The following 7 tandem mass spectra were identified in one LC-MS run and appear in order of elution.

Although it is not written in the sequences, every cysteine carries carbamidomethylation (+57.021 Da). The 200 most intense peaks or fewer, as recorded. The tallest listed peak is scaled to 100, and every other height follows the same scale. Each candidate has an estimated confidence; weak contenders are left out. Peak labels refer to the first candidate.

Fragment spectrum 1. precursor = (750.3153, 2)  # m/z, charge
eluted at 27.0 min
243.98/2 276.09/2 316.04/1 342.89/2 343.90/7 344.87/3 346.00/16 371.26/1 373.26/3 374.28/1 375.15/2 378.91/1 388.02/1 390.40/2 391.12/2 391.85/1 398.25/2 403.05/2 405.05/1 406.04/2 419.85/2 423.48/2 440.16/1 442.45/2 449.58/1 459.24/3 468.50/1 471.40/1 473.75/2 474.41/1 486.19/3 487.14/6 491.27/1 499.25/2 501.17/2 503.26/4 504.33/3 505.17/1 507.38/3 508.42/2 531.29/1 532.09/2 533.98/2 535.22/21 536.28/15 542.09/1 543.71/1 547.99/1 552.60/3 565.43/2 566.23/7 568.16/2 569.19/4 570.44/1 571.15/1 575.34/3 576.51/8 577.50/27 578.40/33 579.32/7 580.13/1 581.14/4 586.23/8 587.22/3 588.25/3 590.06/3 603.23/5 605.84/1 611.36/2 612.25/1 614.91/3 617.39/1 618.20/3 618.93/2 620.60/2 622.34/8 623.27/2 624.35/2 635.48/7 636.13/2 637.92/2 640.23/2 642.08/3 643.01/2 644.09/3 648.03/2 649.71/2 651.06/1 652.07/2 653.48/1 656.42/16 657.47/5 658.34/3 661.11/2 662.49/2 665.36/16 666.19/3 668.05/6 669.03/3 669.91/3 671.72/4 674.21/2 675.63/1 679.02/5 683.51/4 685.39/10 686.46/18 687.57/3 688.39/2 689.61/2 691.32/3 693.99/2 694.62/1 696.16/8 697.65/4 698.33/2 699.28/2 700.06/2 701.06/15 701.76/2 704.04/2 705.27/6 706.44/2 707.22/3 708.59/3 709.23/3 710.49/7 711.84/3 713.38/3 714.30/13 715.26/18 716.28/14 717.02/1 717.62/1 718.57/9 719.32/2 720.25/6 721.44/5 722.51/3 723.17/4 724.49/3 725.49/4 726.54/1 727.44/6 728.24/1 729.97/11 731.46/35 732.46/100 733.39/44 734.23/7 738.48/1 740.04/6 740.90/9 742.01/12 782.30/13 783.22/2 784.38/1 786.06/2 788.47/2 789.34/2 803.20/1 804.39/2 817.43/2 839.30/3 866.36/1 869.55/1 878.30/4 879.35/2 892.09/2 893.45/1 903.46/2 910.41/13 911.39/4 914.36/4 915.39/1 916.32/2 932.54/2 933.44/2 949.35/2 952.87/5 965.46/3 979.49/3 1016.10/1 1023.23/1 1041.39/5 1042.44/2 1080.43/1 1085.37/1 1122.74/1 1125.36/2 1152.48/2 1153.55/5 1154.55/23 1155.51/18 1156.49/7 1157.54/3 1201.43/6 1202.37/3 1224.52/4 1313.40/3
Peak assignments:
y2 276.09
b4 459.24
y4 535.22
y5 622.34
y5 iso1 623.27
y10-H2O^2 656.42
y10^2 665.36
y11^2 715.26
y6 782.30
y6 iso1 783.22
b7 878.30
b7 iso1 879.35
y7 910.41
y7 iso1 911.39
b8 965.46
y8 1041.39
y8 iso1 1042.44
b9 1125.36
y9 1201.43
y9 iso1 1202.37
b10 1224.52
Likeliest peptide: AVQCMQCSCVTR 99%
Precursor error: +0.8 ppm; Measured neutral mass: 1498.616 Da

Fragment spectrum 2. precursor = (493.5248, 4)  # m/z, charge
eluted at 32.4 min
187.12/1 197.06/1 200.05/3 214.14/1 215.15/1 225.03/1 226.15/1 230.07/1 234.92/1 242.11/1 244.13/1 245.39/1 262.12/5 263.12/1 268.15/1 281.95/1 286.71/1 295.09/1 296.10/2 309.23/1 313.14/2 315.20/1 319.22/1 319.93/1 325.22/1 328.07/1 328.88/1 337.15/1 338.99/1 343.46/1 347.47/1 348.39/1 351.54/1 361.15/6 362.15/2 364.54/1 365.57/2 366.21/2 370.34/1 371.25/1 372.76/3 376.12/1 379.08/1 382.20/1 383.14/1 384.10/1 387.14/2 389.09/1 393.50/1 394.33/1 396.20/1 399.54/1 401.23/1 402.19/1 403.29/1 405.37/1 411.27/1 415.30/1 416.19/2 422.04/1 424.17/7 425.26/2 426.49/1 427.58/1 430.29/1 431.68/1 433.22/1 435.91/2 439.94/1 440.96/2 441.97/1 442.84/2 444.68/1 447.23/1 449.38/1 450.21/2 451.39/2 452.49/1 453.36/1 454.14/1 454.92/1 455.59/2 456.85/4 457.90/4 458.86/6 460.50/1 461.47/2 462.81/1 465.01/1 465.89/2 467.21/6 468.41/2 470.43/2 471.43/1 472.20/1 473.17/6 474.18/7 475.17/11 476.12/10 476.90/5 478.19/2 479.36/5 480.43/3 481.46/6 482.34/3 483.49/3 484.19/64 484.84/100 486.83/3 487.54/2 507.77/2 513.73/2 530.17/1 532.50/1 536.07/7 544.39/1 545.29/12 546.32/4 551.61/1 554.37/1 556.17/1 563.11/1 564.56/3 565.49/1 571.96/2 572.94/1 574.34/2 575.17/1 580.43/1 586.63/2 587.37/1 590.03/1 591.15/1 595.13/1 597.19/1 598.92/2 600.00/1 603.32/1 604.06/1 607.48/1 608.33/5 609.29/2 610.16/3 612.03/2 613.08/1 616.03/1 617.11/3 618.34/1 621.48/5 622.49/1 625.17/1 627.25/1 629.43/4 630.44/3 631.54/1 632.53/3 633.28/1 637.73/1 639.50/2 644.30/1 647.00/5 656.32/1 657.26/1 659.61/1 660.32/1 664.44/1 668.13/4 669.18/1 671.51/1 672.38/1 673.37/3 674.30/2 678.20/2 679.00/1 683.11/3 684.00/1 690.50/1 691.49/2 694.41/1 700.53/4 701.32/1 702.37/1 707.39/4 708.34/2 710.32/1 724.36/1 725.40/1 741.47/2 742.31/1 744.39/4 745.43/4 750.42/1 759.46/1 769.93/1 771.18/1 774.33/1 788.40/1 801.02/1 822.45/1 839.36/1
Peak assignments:
b3 366.21
y6 629.43
Likeliest peptide: HLDNHLVQIGSQGVTKPK 90%
Precursor error: +0.2 ppm; Measured neutral mass: 1970.070 Da

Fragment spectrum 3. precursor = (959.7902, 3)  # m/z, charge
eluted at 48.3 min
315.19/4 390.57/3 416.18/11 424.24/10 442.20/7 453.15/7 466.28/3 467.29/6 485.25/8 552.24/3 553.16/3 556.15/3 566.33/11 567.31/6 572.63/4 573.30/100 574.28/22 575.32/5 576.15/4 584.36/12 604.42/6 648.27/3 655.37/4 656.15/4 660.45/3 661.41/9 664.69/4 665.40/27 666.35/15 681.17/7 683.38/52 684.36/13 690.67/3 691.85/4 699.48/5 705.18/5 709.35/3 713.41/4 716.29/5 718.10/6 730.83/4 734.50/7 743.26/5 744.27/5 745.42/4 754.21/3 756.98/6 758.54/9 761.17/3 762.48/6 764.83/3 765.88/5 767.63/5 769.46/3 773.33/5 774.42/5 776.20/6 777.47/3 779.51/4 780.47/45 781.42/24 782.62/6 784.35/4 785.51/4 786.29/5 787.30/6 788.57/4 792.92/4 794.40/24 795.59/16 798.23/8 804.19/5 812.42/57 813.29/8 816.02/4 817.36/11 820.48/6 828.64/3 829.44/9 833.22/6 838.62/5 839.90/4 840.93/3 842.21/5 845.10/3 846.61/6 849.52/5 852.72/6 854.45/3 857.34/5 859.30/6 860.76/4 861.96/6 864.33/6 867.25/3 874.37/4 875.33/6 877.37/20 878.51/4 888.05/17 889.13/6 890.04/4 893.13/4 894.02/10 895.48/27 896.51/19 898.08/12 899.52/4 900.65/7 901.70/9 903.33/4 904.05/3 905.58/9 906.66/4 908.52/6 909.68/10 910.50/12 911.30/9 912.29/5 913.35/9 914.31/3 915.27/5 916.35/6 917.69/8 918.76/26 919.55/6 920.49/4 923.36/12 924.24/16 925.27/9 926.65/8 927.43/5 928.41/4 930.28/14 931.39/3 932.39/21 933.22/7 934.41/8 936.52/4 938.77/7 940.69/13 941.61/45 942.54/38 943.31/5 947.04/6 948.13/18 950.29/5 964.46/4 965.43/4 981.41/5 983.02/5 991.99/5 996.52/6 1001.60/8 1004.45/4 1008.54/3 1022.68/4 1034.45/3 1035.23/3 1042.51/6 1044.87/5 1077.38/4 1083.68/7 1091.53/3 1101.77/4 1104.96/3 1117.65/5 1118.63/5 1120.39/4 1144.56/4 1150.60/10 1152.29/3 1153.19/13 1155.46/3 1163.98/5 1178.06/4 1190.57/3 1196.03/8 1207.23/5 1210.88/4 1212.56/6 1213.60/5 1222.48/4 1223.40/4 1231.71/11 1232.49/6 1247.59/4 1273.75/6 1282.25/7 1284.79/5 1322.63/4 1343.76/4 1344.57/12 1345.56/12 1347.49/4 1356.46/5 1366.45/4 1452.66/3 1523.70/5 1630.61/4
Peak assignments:
y3 315.19
y4 416.18
y7-H2O 665.40
y7 683.38
y7 iso1 684.36
y8 780.47
y8 iso1 781.42
b19^2 798.23
b10 877.37
b10 iso1 878.51
y9 895.48
y9 iso1 896.51
b21^2 898.08
b22-H2O^2 932.39
b22^2 941.61
y10 996.52
y12 1212.56
y12 iso1 1213.60
b28^2 1231.71
b17 1452.66
b18 1523.70
Likeliest peptide: TADSASATATASTSSAAAAAESTDPPVATPAK 90%
Precursor error: -1.2 ppm; Measured neutral mass: 2876.349 Da

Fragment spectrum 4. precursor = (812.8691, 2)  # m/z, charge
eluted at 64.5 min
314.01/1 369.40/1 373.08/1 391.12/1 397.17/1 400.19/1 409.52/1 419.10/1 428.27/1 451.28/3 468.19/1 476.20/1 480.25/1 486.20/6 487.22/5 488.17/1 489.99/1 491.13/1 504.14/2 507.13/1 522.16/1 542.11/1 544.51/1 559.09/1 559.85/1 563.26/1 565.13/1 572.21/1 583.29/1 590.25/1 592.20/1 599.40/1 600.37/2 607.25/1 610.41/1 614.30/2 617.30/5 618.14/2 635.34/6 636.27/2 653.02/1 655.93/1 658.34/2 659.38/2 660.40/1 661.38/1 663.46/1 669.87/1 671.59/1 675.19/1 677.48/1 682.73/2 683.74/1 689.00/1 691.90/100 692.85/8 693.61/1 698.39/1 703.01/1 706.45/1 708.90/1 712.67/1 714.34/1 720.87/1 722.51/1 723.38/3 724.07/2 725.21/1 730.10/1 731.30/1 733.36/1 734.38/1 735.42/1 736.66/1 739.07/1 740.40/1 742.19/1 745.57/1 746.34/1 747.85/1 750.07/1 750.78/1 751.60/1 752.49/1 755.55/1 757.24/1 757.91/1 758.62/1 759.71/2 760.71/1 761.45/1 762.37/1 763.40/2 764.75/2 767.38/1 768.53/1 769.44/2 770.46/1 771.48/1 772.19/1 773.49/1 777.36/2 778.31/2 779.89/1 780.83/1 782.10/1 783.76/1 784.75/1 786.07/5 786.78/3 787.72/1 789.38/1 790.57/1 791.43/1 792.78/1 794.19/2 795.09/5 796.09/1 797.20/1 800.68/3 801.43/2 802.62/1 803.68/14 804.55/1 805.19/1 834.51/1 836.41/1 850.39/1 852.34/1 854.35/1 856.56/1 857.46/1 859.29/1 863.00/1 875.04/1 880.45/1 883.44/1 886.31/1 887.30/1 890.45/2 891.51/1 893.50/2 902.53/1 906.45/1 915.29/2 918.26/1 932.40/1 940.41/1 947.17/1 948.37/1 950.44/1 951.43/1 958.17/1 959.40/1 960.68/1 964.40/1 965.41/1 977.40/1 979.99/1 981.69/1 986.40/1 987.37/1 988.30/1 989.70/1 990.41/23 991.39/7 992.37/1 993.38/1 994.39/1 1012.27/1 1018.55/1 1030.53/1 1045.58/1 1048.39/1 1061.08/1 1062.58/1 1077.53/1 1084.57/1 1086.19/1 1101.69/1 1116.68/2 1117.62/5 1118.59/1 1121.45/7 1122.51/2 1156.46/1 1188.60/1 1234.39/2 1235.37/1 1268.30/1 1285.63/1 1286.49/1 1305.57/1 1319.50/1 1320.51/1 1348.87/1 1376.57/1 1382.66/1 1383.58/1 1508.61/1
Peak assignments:
b5-H2O 486.20
b5 504.14
b6-H2O 617.30
b6-H2O iso1 618.14
b6 635.34
b6 iso1 636.27
y6 723.38
precursor-H2O^2 803.68
y9 990.41
y9 iso1 991.39
y10 1121.45
y10 iso1 1122.51
Likeliest peptide: TFAALMPGLCDDEGK 99%
Precursor error: -2.2 ppm; Measured neutral mass: 1623.724 Da

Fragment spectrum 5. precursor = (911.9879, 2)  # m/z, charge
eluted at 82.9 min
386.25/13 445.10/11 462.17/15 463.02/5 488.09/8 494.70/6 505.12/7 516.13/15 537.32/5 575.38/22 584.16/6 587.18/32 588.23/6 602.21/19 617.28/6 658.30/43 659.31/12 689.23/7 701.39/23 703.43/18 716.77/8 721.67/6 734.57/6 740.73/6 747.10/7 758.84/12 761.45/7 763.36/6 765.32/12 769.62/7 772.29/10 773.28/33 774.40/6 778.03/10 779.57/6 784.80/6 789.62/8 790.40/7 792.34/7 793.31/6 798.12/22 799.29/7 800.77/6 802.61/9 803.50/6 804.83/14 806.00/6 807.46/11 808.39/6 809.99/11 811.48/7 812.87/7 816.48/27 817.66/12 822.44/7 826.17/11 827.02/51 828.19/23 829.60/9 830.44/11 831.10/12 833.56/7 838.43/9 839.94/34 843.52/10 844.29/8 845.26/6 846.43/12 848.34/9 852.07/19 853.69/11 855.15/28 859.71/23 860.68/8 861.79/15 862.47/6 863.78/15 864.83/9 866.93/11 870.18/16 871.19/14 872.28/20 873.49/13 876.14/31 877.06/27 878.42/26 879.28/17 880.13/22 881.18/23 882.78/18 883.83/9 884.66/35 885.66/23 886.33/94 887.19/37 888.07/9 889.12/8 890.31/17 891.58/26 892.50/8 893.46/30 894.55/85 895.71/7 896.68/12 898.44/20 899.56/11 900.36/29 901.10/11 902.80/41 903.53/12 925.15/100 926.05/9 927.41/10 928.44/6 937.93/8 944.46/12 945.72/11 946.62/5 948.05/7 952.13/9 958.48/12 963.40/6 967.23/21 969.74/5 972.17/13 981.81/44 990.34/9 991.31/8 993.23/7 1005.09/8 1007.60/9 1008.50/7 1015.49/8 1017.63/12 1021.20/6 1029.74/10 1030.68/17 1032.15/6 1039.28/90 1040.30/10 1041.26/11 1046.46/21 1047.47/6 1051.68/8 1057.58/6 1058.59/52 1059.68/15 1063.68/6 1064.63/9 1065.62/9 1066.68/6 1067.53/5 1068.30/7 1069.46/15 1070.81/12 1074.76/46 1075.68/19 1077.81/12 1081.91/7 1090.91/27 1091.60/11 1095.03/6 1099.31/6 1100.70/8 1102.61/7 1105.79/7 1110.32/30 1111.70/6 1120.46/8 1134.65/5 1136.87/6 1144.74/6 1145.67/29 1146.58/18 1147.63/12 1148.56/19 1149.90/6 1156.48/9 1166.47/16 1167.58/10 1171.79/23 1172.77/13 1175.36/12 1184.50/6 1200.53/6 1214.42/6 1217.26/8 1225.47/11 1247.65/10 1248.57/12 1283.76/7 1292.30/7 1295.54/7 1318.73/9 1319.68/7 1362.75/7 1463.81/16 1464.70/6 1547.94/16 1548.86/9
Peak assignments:
y4 462.17
y4 iso1 463.02
b4-NH3 488.09
b4 505.12
y5 575.38
y6 703.43
b6 765.32
y7 816.48
y7 iso1 817.66
b7-NH3 862.47
precursor-H2O^2 902.80
y8 944.46
b8 1007.60
y9 1058.59
y9 iso1 1059.68
b9-H2O 1102.61
b9 1120.46
y10 1171.79
y10 iso1 1172.77
b10 1248.57
y11 1318.73
y11 iso1 1319.68
y13 1547.94
y13 iso1 1548.86
Likeliest peptide: FQNDFLNQLQLTLTK 90%
Precursor error: -0.7 ppm; Measured neutral mass: 1821.961 Da

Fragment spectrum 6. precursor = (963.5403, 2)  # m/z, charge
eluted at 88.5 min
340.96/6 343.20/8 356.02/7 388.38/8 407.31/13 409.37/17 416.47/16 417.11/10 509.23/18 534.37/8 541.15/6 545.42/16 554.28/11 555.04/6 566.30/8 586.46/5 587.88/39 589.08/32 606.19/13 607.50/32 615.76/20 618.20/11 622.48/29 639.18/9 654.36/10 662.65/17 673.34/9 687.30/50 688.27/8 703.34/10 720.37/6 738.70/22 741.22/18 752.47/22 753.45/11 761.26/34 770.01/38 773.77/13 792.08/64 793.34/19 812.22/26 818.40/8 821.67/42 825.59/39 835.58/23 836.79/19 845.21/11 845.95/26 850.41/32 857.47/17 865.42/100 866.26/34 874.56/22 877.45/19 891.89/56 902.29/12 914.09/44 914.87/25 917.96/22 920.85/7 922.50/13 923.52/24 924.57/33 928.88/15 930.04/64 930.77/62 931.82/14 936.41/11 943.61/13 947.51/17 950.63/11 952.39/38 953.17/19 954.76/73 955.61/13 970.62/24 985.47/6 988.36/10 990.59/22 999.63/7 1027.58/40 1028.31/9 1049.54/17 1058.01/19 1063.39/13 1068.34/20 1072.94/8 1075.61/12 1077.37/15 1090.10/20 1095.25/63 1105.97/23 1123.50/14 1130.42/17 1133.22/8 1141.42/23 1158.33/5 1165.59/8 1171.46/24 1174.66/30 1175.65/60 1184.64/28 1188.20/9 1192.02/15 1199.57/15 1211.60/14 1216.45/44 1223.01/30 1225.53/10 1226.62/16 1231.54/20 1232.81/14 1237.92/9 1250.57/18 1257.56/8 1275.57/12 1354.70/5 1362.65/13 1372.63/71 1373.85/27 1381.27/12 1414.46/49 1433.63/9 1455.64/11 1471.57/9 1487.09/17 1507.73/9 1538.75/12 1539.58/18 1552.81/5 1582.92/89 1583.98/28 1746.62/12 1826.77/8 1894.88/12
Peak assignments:
y3 388.38
b5 554.28
y10^2 587.88
y12^2 687.30
b7 752.47
b7 iso1 753.45
y14^2 792.08
y15^2 865.42
y7 877.45
y16^2 914.09
b9 936.41
precursor-H2O^2 954.76
y8 990.59
b10 1049.54
y10 1174.66
y11 1275.57
y12-H2O 1354.70
y12 1372.63
b14 1538.75
y14 1582.92
y14 iso1 1583.98
y16 1826.77
Likeliest peptide: VPFPLPTPSIFNLDQIK 99%
Precursor error: -0.1 ppm; Measured neutral mass: 1925.066 Da

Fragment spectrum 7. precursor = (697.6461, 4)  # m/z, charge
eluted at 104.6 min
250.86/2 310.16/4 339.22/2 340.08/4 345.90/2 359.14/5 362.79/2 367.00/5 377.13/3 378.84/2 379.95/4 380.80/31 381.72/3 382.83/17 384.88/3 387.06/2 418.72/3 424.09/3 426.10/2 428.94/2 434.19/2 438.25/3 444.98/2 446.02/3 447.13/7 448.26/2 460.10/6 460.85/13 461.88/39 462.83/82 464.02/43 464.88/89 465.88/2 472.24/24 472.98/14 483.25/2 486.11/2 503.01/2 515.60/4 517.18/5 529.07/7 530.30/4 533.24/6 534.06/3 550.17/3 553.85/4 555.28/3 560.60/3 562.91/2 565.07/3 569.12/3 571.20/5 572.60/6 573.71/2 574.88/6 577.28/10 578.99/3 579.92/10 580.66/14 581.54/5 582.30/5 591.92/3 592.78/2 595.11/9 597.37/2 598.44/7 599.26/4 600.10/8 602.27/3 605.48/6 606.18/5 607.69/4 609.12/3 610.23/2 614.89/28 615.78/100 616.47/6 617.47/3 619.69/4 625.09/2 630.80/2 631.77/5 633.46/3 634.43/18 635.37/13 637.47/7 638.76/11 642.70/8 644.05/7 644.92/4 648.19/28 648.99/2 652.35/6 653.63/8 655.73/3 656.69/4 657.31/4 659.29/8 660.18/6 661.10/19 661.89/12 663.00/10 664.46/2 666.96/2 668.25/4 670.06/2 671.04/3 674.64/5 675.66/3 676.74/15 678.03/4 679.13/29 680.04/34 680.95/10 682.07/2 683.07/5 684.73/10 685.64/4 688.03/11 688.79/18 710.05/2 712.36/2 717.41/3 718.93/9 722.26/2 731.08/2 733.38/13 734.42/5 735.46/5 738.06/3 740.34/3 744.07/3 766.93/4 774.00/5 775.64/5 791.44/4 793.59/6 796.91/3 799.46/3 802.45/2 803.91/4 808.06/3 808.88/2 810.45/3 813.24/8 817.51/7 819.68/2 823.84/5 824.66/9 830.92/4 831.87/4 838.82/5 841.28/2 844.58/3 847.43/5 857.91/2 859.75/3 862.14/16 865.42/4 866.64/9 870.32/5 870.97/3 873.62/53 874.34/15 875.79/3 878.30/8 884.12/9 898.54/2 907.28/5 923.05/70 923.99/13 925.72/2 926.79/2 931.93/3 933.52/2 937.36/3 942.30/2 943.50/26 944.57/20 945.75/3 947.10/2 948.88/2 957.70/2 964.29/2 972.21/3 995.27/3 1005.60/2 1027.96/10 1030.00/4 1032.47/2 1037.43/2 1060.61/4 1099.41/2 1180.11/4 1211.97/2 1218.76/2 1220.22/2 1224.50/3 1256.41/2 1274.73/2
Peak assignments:
y9^2 472.24
y5 577.28
y6 634.43
y7 733.38
y7 iso1 734.42
y17^2 824.66
b17^2 873.62
b18^2 923.05
y9 943.50
b20^2 1027.96
Likeliest peptide: LLDDEQLAELVAAHGAVVPLVGLLFGK 90%
Precursor error: -1.0 ppm; Measured neutral mass: 2786.555 Da

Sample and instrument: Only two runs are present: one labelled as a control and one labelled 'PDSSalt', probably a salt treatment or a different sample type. Enzyme used for proteolysis: trypsin. Fragmentation was carried out by CID. Low-resolution MS/MS; allow 0.5 m/z on fragment masses.